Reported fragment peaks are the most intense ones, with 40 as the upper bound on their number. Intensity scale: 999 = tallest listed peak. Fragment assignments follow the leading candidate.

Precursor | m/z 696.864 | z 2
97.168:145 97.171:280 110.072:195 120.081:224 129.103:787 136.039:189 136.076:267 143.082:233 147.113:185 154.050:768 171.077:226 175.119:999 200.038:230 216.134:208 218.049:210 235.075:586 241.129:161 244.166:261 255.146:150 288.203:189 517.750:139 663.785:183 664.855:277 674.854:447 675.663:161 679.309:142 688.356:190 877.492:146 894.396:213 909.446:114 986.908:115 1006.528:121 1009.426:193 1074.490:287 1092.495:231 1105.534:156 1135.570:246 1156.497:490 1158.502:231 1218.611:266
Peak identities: imm(Y) 136.076 | y1 175.119 | b2-17 241.129 | y2 288.203 | b8^2 517.750 | b5 679.309 | parent-17^2 688.356 | y7 877.492 | y8 1006.528 | b9 1105.534 | y9 1135.570 | b10 1218.611
Best match: TREEYQNIAIR
Match confidence: 99%
Molecular formula: C59H97N19O20
Monoisotopic mass: 1391.7157 Da
Bond coverage: 7 of 10
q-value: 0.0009
Residues the ladder does not order: T1-R2, Q6-I8

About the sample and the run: Source species: Drosophila melanogaster. The sample: strain: S2R+; material: cells; genotype: control knockdown (lacZ dsRNA). The digest was prepared with trypsin. Fragmentation was carried out by HCD, with Q Exactive Plus as the instrument.